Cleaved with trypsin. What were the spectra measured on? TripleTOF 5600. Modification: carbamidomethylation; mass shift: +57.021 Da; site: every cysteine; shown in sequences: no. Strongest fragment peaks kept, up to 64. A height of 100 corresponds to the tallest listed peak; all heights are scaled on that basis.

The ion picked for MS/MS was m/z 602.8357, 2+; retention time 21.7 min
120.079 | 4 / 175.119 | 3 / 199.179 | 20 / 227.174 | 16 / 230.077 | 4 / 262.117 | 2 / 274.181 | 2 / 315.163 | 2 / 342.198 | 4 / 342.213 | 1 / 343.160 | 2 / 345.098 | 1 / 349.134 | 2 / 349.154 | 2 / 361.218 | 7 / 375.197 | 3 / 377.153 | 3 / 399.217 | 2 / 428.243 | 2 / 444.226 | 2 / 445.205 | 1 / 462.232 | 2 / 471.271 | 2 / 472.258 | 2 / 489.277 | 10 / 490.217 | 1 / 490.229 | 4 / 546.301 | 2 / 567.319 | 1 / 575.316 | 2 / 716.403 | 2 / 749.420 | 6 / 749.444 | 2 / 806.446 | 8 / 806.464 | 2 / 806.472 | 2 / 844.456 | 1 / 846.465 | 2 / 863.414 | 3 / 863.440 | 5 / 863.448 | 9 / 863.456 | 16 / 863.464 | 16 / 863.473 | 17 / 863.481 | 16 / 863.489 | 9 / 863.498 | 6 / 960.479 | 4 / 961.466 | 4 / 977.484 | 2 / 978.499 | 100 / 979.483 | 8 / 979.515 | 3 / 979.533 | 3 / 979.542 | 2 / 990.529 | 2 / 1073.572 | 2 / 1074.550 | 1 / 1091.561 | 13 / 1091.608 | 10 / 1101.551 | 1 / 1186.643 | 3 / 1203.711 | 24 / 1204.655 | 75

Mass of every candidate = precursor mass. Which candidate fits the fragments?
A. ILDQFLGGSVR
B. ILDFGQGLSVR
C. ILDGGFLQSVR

C (ILDGGFLQSVR). The b and y ion matches total 10 for A, 12 for B and 15 for C.

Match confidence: 0.99
Annotated peaks: 120.079 -> imm(F), 175.119 -> y1, 199.179 -> a2, 227.174 -> b2, 230.077 -> DGG internal, 262.117 -> GGF internal, 274.181 -> y2, 315.163 -> QSV internal, 342.198 -> b3, 343.160 -> LDGG internal, 361.218 -> y3, 375.197 -> GGFL internal, 399.217 -> b4, 428.243 -> LQSV internal, 471.271 -> y4-18, 472.258 -> y4-17, 489.277 -> y4, 546.301 -> y10^2, 716.403 -> b7, 749.420 -> y6, 806.446 -> y7, 844.456 -> b8, 846.465 -> y8-17, 863.473 -> y8, 960.479 -> y9-18, 961.466 -> y9-17, 978.499 -> y9, 979.515 -> y9 isotope, 1073.572 -> y10-18, 1074.550 -> y10-17, 1091.608 -> y10, 1204.655 -> parent